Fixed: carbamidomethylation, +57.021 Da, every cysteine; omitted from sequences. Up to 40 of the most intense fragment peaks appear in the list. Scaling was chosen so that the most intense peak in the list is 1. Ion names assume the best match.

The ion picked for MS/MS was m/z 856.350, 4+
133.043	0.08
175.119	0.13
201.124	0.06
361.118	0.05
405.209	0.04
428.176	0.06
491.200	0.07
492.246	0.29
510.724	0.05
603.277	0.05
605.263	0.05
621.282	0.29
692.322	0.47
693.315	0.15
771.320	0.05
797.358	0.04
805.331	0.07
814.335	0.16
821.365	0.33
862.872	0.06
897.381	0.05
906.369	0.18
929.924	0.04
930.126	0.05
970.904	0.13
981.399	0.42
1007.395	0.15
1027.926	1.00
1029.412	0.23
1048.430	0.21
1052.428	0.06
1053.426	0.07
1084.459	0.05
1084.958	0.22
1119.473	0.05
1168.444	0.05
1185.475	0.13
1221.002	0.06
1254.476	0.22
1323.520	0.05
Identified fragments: 175.119 (y(1)+ +R) | 405.209 (y(3)+ +TE) | 492.246 (y(4)+ +S) | 621.282 (y(5)+ +E) | 692.322 (y(6)+ +A) | 821.365 (y(7)+ +E) | 981.399 (y(8)+ +C) | 491.200 (y(8)++) | 1052.428 (y(9)+ +A) | 1254.476 (y(11)+ +SD) | 1048.430 (b(9)+) | 814.335 (b(14)++) | 862.872 (b(15)++ +P) | 906.369 (b(16)++ +S) | 1027.926 (b(18)++ +QD) | 1084.459 (b(19)++ +I) | 1185.475 (b(21)++ +SD) | 1221.002 (b(22)++ +A) | 603.277 (y(5)-H2O+) | 805.331 (b(14)-H2O++) | 897.381 (b(16)-H2O++) | 1119.473 (b(20)-NH3++) | 201.124 (internal-IS) | 361.118 (internal-ACE) | 428.176 (internal-PSQD) | 133.043 (imm C(cam)) | 1053.426 (y(9)+ 13C) | 1084.958 (b(19)++ 13C)
Best hit: SEDADRCTLPEHESPSQDISDACEAESTER isolated at M+1 (confidence 65%); or SEDADRCTLPEHESPSQ(+0.98)DISDACEAESTER (confidence 25%)
Source protein: Leucine-rich repeat flightless-interacting protein 1 (LRRFIP1, Q32MZ4) | Protein's organism: Homo sapiens

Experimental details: Species of origin: Homo sapiens. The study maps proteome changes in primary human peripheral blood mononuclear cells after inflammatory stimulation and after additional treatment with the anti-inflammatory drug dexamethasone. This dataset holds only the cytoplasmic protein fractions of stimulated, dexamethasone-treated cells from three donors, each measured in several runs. The protein sample was treated with trypsin for digestion. The peptide ions were fragmented by HCD.